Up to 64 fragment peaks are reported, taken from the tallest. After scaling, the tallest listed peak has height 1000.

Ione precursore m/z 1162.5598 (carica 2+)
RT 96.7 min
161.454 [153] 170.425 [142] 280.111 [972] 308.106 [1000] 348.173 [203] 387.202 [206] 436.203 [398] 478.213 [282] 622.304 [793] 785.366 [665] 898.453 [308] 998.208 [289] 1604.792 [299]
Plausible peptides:
* C(+57.02)FIGLEGSTSFLNLYSVDSSK: 90%
Modified residues: carbamidomethylation on C1
Formula: C103H158N24O35S
Precursor mass error: +0.4 ppm
Backbone bonds with an ion: 7 of 20
Residues whose order the peaks leave open: C1-F2, I3-G4, L5-E6, G7-N13, S16-V17, D18-K21
Peak identities:
ion	m/z
y4	436.203
y6	622.304
y7	785.366
y8	898.453
y15	1604.792
b2	308.106
b4	478.213
a2	280.111

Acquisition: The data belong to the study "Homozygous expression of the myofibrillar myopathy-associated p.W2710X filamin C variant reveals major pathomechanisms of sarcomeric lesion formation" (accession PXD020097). Sample source (organism): Mus musculus. Experimental condition: material: soleus muscle fiber sarcoplasm, laser-microdissected; extract: tryptic digest. Cleaved with trypsin. Data were collected on Q Exactive.